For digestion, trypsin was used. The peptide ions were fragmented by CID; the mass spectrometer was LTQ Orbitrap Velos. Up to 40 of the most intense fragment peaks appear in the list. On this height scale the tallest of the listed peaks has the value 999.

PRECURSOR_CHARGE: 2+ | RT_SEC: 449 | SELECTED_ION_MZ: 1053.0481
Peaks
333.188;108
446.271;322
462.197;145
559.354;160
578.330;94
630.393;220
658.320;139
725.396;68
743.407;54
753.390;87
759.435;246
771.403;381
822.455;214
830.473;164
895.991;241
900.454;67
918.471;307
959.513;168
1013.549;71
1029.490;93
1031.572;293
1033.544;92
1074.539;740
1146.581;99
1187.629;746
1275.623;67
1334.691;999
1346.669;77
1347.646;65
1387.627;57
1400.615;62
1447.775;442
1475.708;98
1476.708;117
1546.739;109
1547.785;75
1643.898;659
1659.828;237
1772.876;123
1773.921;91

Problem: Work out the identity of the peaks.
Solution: y3 at 333.188, y4 at 446.271, b5 at 462.197, y5 at 559.354, y6 at 630.393, b7 at 658.320, a8 at 743.407, b8-H2O at 753.390, y7 at 759.435, b8 at 771.403, y15²⁺ at 822.455, y8 at 830.473, y16²⁺ at 895.991, b9-H2O at 900.454, b9 at 918.471, y9 at 959.513, b10-H2O at 1013.549, y10 at 1074.539, b11 at 1146.581, y11 at 1187.629, b12 at 1275.623, y12 at 1334.691, b13 at 1346.669, y13 at 1447.775, b14 at 1475.708, b14 13C at 1476.708, b15 at 1546.739, y15 at 1643.898, b16 at 1659.828

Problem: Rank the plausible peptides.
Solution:
* AAGDFPVLFIDEAEAILGTR	0.99

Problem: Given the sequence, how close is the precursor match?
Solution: Using the theoretical m/z of 1053.0493, one obtains an error of -1.2 ppm.

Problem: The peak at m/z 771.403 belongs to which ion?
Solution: The signal at m/z 771.403 is annotated b8: the first 8 residues (AAGDFPVL), charge 1+.